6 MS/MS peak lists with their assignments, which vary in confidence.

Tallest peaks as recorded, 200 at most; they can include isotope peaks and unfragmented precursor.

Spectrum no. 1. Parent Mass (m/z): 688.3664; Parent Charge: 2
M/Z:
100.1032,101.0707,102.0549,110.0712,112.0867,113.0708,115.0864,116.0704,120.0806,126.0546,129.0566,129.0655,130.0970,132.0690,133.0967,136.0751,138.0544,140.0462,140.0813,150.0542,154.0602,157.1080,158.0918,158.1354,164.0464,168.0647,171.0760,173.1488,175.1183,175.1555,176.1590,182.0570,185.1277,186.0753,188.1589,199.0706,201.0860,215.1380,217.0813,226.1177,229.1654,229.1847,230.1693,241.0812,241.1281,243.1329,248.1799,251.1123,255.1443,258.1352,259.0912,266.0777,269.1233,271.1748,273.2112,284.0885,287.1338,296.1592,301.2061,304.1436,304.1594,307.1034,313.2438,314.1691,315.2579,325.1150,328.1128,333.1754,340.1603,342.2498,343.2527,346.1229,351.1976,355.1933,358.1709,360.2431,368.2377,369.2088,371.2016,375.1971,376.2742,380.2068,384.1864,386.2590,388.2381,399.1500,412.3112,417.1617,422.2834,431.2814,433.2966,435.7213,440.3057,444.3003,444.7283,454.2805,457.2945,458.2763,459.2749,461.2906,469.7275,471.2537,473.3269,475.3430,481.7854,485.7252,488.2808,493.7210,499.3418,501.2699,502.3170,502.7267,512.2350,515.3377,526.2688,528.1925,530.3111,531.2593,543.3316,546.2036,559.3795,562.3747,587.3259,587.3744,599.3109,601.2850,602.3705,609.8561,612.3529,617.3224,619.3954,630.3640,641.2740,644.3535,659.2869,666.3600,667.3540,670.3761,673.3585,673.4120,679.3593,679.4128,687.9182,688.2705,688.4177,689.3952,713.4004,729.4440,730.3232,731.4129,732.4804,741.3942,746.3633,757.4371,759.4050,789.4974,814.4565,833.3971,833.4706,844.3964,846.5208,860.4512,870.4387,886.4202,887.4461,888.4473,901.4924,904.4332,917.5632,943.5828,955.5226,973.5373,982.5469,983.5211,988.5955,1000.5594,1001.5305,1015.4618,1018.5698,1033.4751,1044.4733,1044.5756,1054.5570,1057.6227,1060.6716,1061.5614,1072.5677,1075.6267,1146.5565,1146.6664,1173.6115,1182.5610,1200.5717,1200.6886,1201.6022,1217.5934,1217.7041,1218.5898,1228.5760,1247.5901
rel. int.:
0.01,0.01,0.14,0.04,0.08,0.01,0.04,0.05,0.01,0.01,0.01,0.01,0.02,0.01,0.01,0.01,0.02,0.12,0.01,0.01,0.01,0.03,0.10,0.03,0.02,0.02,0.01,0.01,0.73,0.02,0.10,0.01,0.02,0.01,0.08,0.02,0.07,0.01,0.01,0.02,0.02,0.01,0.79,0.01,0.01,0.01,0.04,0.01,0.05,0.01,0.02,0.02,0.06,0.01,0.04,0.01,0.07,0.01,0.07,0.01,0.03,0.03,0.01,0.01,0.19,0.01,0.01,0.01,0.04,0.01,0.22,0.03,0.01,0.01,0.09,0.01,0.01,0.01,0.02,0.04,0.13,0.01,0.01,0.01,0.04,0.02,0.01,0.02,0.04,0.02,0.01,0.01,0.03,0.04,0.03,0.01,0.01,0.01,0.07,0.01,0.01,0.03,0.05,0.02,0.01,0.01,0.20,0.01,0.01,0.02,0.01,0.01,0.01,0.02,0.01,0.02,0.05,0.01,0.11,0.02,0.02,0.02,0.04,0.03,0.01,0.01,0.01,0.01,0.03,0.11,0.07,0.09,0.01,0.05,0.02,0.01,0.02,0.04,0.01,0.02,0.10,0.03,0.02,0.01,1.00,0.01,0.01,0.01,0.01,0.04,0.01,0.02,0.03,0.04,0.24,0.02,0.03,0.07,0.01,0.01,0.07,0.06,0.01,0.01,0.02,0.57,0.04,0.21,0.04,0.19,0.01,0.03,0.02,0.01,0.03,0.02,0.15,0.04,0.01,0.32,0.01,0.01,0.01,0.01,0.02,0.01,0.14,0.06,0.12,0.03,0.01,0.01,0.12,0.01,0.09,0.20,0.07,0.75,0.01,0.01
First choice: [+229.1629]-IEASEEIAER
Confidence in the match: firm, 99%
Modified residues: a TMT 6/10/11-plex tag on the N-terminus; Mass error: -0.8 ppm; Protein: Prohibitin (NEMVEDRAFT_v1g177481, A7RG85); Order taken from the database: none
Peak annotations:
mz,ion
175.12,y1
304.16,y2
375.20,y3
488.28,y4
617.32,y5
746.36,y6
833.40,y7
904.43,y8
1033.48,y9
343.25,b1
543.33,b3
630.36,b4
759.41,b5
888.45,b6
1001.53,b7
1072.57,b8
1201.60,b9
157.11,y1-H2O
158.09,y1-NH3
287.13,y2-NH3
358.17,y3-NH3
471.25,y4-NH3
599.31,y5-H2O
886.42,y8-H2O
1015.46,y9-H2O
454.28,b2-H2O
612.35,b4-H2O
741.39,b5-H2O
870.44,b6-H2O
983.52,b7-H2O
1054.56,b8-H2O
315.26,a1
444.30,a2
515.34,a3
602.37,a4
731.41,a5
860.45,a6
973.54,a7
1044.58,a8
1173.61,a9
679.36,parent-H2O²⁺
185.13,internal IA
199.07,internal SE-H2O
201.09,internal EA
215.14,internal EI-CO
217.08,internal SE
241.08,internal EE-H2O
243.13,internal EI
259.09,internal EE
296.16,internal EIA-H2O
314.17,internal EIA
328.11,internal SEE-H2O
346.12,internal SEE
417.16,internal EASE
102.05,E immonium
112.09,R-NH3 immonium
230.17,cleaved tag

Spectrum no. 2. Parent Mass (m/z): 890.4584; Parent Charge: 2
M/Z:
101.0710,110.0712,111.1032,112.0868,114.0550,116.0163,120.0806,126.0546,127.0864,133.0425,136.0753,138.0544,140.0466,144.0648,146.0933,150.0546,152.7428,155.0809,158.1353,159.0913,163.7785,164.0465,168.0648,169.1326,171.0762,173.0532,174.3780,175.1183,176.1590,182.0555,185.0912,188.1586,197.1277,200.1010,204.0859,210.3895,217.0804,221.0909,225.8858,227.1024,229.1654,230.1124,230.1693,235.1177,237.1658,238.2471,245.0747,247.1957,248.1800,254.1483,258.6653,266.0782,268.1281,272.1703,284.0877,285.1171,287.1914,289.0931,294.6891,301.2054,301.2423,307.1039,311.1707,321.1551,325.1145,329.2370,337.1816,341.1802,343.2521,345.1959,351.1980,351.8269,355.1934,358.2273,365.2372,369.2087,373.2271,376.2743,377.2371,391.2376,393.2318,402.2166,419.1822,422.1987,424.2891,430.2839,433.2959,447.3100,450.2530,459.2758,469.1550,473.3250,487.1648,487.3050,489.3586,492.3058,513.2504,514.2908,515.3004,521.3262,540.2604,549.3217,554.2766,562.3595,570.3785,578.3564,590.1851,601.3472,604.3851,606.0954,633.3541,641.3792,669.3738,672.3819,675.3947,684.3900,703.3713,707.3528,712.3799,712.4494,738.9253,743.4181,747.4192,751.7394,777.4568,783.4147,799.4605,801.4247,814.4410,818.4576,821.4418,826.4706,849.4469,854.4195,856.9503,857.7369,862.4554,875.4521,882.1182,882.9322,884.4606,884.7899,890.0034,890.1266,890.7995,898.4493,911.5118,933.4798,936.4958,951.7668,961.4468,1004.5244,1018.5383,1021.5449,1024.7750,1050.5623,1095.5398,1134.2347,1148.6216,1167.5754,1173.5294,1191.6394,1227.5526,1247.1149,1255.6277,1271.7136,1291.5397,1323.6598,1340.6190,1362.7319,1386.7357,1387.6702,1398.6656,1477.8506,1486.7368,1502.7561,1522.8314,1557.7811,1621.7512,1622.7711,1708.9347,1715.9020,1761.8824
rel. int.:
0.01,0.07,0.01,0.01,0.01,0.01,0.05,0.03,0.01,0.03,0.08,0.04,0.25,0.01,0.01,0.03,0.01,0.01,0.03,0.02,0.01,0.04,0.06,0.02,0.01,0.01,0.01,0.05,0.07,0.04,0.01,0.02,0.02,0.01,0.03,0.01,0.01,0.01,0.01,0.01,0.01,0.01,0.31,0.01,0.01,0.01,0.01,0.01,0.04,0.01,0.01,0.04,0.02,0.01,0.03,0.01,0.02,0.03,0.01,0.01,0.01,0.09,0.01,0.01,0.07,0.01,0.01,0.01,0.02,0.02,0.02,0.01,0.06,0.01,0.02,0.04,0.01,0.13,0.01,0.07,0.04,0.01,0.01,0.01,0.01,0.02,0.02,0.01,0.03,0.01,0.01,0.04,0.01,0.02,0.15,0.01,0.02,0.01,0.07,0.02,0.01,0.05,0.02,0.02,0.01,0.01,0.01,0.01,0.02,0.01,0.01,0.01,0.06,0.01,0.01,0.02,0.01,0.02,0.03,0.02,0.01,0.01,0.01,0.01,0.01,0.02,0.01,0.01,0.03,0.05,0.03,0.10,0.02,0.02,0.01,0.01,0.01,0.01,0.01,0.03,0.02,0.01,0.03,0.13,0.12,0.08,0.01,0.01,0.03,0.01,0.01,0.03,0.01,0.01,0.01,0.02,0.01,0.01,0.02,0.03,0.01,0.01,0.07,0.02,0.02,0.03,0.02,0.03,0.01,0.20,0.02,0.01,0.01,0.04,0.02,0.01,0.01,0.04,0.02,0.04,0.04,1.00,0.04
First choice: [+229.1629]-YGVYADM[+15.9949]MDLK[+229.1629]
Confidence in the match: tentative, 45%
Close rivals: [+229.1629]-YGVYADMM[+15.9949]DLK[+229.1629], tentative, 45%
Protein: Peptidase S1 domain-containing protein (NEMVEDRAFT_v1g236044, A7SX50)
Peak annotations for the first candidate:
mz,ion
376.27,y1
489.36,y2
604.39,y3
1387.67,y10
393.23,b1
450.25,b2
549.32,b3
712.38,b4
783.41,b5
898.45,b6
1291.54,b9
818.46,y5-CH4SO
1004.52,y7-CH4SO
1227.55,b9-CH4SO
365.24,a1
521.33,a3
684.39,a4
136.08,Y immonium
230.17,cleaved tag

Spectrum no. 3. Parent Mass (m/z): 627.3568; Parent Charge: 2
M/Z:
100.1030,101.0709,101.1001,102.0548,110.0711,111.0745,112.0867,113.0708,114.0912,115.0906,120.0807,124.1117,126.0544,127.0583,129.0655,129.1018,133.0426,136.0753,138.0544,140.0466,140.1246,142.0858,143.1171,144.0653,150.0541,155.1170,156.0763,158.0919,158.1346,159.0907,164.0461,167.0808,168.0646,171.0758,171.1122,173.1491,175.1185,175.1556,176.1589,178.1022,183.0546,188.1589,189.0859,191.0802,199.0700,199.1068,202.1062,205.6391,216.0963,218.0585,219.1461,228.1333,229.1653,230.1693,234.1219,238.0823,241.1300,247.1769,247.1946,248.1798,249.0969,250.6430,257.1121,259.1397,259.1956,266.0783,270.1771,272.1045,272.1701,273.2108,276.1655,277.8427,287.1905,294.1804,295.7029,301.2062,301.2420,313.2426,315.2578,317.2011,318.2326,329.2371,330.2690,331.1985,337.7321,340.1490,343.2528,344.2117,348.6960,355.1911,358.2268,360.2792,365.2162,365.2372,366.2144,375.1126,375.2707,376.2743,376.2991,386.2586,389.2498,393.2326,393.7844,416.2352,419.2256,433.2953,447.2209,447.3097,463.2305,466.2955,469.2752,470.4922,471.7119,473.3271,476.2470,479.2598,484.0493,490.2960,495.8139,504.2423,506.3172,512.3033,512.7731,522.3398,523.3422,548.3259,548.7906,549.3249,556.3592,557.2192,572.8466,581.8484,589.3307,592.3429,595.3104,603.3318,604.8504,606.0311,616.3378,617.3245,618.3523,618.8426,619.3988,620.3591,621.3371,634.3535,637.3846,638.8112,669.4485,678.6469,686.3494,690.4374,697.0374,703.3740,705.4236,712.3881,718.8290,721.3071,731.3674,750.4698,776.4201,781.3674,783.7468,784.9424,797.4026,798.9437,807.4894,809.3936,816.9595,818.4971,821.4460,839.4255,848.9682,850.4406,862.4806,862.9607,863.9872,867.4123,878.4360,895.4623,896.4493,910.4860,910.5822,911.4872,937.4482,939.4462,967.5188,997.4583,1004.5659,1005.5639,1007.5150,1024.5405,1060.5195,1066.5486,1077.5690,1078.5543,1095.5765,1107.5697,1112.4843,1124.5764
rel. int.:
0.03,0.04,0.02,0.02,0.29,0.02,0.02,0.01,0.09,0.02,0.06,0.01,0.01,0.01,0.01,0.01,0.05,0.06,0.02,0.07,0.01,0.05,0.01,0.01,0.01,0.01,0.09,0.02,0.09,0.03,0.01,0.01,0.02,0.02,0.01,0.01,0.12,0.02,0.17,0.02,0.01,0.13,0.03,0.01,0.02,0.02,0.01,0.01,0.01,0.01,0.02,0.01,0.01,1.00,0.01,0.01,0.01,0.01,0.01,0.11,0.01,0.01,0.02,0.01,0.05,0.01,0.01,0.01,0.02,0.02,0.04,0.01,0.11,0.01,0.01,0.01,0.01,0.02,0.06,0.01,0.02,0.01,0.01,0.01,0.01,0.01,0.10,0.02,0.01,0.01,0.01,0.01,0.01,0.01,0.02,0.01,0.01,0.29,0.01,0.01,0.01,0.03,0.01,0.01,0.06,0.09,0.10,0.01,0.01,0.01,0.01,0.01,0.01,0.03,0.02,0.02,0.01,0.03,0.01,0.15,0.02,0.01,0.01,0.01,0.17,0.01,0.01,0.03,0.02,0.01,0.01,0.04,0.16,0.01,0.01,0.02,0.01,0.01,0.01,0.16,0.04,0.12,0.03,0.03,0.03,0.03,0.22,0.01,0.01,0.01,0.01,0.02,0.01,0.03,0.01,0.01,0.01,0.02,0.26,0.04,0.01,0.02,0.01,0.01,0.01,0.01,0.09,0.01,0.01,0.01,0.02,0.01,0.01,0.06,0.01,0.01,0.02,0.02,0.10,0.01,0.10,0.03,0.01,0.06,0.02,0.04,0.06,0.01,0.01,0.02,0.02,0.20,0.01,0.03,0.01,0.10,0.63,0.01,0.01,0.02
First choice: [+229.1629]-GC[+57.0215]GINFK[+229.1629]
Confidence in the match: firm, 99%
Modified residues: a TMT 6/10/11-plex tag on the N-terminus, carbamidomethylation on C2 and a TMT 6/10/11-plex tag on K7; Mass error: -1.1 ppm; Protein: Tetraspanin (NEMVEDRAFT_v1g236446, A7RLE8); Order taken from the database: none
Peak annotations:
mz,ion
376.27,y1
523.34,y2
637.38,y3
750.47,y4
807.49,y5
967.52,y6
287.19,b1
447.22,b2
504.24,b3
617.32,b4
731.37,b5
878.44,b6
506.32,y2-NH3
620.36,y3-NH3
259.20,a1
419.23,a2
476.25,a3
589.33,a4
703.37,a5
850.44,a6
618.35,parent-H2O²⁺
618.84,parent-NH3²⁺
120.08,F immonium
133.04,C(cam) immonium
230.17,cleaved tag

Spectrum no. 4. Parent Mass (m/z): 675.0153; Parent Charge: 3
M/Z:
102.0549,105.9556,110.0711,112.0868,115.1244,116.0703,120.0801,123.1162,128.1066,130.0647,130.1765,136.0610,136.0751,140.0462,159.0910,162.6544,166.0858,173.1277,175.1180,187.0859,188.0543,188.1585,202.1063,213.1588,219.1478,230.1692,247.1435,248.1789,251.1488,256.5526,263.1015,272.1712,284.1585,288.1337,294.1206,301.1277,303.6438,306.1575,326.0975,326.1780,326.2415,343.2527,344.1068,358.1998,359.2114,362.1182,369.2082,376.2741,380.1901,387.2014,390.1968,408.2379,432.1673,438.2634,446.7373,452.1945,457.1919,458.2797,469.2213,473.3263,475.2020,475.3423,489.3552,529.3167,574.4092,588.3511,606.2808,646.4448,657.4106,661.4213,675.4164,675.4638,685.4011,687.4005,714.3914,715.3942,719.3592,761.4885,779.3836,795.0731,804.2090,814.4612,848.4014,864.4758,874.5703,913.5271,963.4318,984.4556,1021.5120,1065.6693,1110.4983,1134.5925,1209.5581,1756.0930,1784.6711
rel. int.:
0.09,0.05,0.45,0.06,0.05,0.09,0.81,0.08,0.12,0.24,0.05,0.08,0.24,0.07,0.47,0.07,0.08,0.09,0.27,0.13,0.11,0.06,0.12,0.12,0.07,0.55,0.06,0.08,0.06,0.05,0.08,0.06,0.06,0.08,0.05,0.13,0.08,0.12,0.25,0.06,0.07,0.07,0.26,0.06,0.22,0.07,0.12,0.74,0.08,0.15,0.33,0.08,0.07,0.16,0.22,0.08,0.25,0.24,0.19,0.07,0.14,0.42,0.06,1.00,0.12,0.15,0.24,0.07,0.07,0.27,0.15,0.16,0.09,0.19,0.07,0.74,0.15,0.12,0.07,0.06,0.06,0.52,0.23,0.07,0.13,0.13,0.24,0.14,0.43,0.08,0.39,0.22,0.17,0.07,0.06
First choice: [+229.1629]-EVAWVVFDEIHYMR
Confidence in the match: firm, 99%
Modified residues: a TMT 6/10/11-plex tag on the N-terminus; Mass error: +0.2 ppm; Protein: Exosome RNA helicase MTR4 (NEMVEDRAFT_v1g234599, A7RX65); Order taken from the database: none
Peak annotations:
mz,ion
175.12,y1
306.16,y2
469.22,y3
606.28,y4
303.64,y4²⁺
719.36,y5
848.40,y6
963.43,y7
1110.50,y8
1209.56,y9
359.21,b1
458.28,b2
529.32,b3
715.39,b4
814.46,b5
913.53,b6
452.19,y3-NH3
687.40,a4
219.15,internal VF-CO
247.14,internal VF
251.15,internal IH
263.10,internal FD
301.13,internal HY
380.19,internal EIH
432.17,internal HYM
102.05,E immonium
110.07,H immonium
112.09,R-NH3 immonium
120.08,F immonium
136.08,Y immonium
159.09,W immonium
230.17,cleaved tag

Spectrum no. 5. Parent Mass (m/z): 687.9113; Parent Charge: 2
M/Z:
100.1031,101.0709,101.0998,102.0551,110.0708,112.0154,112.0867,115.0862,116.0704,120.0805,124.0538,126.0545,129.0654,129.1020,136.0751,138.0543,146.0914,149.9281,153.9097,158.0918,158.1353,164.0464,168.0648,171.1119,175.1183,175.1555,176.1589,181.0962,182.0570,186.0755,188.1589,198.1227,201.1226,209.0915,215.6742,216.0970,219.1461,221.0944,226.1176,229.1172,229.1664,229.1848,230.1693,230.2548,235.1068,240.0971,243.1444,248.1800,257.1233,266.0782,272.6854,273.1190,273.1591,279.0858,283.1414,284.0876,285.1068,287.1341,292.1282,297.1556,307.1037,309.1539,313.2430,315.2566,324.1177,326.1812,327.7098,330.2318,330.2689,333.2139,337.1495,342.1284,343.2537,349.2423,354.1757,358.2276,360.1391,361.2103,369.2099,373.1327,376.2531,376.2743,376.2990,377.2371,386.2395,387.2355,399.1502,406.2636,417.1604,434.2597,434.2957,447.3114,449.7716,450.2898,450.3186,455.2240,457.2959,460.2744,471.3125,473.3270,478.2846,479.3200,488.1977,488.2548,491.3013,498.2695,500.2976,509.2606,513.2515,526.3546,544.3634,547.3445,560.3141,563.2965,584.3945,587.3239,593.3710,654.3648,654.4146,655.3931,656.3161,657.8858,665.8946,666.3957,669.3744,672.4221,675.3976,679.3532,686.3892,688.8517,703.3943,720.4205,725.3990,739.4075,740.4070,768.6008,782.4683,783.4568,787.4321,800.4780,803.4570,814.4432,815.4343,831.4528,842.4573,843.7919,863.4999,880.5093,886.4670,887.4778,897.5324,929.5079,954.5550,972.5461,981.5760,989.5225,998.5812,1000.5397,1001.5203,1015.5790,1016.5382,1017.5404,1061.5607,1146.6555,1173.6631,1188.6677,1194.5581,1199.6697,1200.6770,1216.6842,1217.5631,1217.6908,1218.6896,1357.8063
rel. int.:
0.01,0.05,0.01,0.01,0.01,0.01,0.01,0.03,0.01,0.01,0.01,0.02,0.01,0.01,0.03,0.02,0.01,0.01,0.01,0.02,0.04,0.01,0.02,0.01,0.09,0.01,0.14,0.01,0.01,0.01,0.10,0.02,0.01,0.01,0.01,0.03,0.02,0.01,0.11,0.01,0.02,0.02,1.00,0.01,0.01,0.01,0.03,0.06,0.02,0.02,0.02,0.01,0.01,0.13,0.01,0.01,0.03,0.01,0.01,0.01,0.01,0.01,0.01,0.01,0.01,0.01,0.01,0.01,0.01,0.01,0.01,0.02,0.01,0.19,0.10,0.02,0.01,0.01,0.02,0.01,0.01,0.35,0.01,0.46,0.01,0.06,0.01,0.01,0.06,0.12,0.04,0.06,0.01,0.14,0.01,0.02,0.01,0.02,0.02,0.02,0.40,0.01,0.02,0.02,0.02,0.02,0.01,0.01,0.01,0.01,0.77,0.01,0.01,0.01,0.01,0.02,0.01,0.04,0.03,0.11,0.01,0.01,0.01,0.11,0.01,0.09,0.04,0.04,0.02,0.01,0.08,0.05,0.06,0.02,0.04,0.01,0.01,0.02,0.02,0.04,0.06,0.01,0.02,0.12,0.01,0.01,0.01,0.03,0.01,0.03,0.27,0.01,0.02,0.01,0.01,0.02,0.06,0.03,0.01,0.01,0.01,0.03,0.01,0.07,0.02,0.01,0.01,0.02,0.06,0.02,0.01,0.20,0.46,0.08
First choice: [+229.1629]-FTPQQPAK[+229.1629]
Confidence in the match: firm, 99%
Modified residues: a TMT 6/10/11-plex tag on the N-terminus and a TMT 6/10/11-plex tag on K8; Mass error: +0.6 ppm; Protein: SEC7 domain-containing protein (NEMVEDRAFT_v1g136901, A7SXN1); Order taken from the database: none
Peak annotations:
mz,ion
376.27,y1
447.31,y2
544.36,y3
672.42,y4
800.48,y5
897.53,y6
998.58,y7
377.24,b1
478.28,b2
703.39,b4
831.45,b5
526.35,y3-H2O
654.41,y4-H2O
655.39,y4-NH3
783.46,y5-NH3
880.51,y6-NH3
460.27,b2-H2O
349.24,a1
450.29,a2
547.34,a3
675.40,a4
803.46,a5
198.12,internal PQ-CO
226.12,internal PQ
257.12,internal QQ
297.16,internal QPA
354.18,internal PQQ
455.22,internal TPQQ
101.07,Q immonium
120.08,F immonium
230.17,cleaved tag

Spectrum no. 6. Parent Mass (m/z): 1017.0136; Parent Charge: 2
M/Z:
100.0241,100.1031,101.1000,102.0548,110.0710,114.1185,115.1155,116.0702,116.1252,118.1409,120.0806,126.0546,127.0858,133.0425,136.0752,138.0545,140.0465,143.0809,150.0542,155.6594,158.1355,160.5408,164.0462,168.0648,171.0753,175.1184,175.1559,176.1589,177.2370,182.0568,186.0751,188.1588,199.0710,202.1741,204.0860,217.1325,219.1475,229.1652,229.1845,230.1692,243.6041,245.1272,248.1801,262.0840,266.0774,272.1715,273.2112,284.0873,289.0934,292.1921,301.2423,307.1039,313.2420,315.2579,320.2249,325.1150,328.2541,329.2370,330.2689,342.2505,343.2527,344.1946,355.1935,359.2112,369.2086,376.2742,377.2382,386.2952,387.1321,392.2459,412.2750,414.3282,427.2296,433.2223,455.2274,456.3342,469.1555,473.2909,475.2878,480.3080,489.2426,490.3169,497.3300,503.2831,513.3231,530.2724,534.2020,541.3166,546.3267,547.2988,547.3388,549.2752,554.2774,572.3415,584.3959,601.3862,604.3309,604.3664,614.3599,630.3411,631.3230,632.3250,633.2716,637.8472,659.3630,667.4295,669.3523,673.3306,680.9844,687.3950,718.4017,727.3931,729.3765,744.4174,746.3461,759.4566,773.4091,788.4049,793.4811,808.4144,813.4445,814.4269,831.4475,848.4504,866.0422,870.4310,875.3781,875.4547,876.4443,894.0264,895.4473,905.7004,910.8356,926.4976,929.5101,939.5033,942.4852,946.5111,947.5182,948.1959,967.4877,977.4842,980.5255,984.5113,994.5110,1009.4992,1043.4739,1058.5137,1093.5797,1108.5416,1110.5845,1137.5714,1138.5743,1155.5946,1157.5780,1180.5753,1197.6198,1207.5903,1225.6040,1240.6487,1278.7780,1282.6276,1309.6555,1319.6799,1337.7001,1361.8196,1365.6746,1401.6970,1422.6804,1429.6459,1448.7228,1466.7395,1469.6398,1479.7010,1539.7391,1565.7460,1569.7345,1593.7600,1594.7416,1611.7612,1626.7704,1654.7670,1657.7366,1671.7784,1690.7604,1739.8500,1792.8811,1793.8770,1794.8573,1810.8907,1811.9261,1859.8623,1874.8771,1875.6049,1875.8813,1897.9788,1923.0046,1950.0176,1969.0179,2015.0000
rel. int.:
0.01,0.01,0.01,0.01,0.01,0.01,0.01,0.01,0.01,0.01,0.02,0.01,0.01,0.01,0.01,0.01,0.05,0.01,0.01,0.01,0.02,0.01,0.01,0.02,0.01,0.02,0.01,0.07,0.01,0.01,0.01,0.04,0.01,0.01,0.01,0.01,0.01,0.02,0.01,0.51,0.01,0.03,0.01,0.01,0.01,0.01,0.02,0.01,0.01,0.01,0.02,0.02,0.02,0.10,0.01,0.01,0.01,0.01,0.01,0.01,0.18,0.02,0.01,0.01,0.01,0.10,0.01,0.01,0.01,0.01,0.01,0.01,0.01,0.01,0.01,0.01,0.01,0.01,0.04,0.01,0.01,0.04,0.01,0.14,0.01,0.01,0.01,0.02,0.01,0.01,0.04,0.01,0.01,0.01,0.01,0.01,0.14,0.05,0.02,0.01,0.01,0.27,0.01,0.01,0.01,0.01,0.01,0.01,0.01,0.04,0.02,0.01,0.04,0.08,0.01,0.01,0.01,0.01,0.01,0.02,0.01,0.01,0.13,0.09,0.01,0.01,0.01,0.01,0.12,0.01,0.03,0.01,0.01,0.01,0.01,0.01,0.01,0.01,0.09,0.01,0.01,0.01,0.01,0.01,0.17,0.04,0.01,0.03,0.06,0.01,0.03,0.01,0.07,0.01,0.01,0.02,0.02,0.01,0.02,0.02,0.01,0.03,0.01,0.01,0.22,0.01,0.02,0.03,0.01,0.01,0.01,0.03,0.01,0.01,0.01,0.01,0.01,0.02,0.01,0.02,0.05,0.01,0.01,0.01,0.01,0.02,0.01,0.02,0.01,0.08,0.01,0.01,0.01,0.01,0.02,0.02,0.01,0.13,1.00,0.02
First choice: [+229.1629]-LC[+57.0215]EPFVYSGM[+15.9949]GGNK[+229.1629]
Confidence in the match: firm, 99%
Modified residues: a TMT 6/10/11-plex tag on the N-terminus, carbamidomethylation on C2, oxidation on M10 and a TMT 6/10/11-plex tag on K14; Mass error: -1.8 ppm; Protein: BPTI/Kunitz inhibitor domain-containing protein (NEMVEDRAFT_v1g49454, A7SCV2); Order taken from the database: M10-G11
Peak annotations:
mz,ion
376.27,y1
490.32,y2
547.34,y3
808.41,y6
895.45,y7
1058.51,y8
1157.58,y9
1401.70,y11
1690.76,y13
343.25,b1
503.28,b2
632.33,b3
729.38,b4
876.44,b5
1138.57,b7
1225.60,b8
1282.63,b9
1657.74,b13
473.29,y2-NH3
687.40,y5-CH4SO
744.42,y6-CH4SO
831.45,y7-CH4SO
994.51,y8-CH4SO
1093.58,y9-CH4SO
1240.65,y10-CH4SO
1337.70,y11-CH4SO
1466.74,y12-CH4SO
1626.77,y13-CH4SO
1207.59,b8-H2O
1422.68,b11-CH4SO
1479.70,b12-CH4SO
1593.76,b13-CH4SO
315.26,a1
475.29,a2
604.33,a3
848.45,a5
1110.58,a7
1197.62,a8
262.08,internal GM[+15.9949]G
344.19,internal PFV
387.13,internal C[+57.0215]EP
534.20,internal C[+57.0215]EPF
102.05,E immonium
120.08,F immonium
133.04,C(cam) immonium
136.08,Y immonium
230.17,cleaved tag

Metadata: The material is from Nematostella vectensis. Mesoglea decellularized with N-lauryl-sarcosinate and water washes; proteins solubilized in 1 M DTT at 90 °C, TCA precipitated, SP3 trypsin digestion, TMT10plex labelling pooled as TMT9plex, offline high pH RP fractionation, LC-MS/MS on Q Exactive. Proteolysis: trypsin. Instrument = Q Exactive.